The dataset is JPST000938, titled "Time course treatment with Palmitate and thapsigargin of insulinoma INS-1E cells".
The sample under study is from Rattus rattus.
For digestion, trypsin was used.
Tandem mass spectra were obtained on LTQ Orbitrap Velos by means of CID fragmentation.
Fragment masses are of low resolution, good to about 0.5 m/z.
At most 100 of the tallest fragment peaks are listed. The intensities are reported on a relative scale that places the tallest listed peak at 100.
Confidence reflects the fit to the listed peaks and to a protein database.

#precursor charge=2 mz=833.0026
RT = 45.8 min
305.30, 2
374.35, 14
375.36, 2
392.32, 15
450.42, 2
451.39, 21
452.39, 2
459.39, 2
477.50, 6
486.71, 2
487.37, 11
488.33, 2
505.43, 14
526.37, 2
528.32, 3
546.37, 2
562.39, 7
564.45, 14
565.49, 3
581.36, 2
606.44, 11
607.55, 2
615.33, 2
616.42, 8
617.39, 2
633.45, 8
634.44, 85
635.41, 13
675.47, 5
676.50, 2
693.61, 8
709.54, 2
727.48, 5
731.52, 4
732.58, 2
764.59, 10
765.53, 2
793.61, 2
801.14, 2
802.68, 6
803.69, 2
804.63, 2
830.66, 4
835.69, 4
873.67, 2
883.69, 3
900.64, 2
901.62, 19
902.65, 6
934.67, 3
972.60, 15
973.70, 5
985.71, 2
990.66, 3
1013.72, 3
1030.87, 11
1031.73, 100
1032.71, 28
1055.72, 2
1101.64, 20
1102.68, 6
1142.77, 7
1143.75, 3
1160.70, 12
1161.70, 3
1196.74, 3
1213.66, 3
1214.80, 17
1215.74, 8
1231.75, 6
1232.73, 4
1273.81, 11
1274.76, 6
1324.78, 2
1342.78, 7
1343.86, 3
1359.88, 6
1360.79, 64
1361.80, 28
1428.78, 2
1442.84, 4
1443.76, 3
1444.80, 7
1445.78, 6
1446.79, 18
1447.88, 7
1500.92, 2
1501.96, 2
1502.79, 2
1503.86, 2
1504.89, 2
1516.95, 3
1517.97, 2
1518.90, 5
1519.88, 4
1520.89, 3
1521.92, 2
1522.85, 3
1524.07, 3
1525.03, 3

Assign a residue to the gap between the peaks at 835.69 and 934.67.
That is a gap of 98.98, so it matches valine (V) (residue mass 99.07).

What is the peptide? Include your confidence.
(itraq8)-SLEPVAAELK(itraq8)
Chance of being right: 99%

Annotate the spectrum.
392.32 (b1), 451.39 (y1), 452.39 (y1 iso1), 477.50 (a2), 487.37 (b2-H2O), 488.33 (b2-H2O iso1), 505.43 (b2), 546.37 (y2-H2O), 564.45 (y2), 565.49 (y2 iso1), 606.44 (a3), 616.42 (b3-H2O), 634.44 (b3), 635.41 (b3 iso1), 675.47 (y3-H2O), 693.61 (y3), 731.52 (b4), 732.58 (b4 iso1), 764.59 (y4), 765.53 (y4 iso1), 830.66 (b5), 835.69 (y5), 883.69 (b6-H2O), 901.62 (b6), 902.65 (b6 iso1), 934.67 (y6), 972.60 (b7), 973.70 (b7 iso1), 1013.72 (y7-H2O), 1031.73 (y7), 1032.71 (y7 iso1), 1101.64 (b8), 1102.68 (b8 iso1), 1142.77 (y8-H2O), 1160.70 (y8), 1161.70 (y8 iso1), 1196.74 (b9-H2O), 1214.80 (b9), 1215.74 (b9 iso1), 1273.81 (y9), 1274.76 (y9 iso1)

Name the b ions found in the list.
b1, b2, b3, b4, b5, b6, b7, b8 and b9.

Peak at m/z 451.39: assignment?
That peak, m/z 451.39, is y1: the last residue (K), charge 1+.

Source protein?
Phosphoglycerate kinase 1 (Pgk1, P16617, Rattus norvegicus), residues 77 to 86.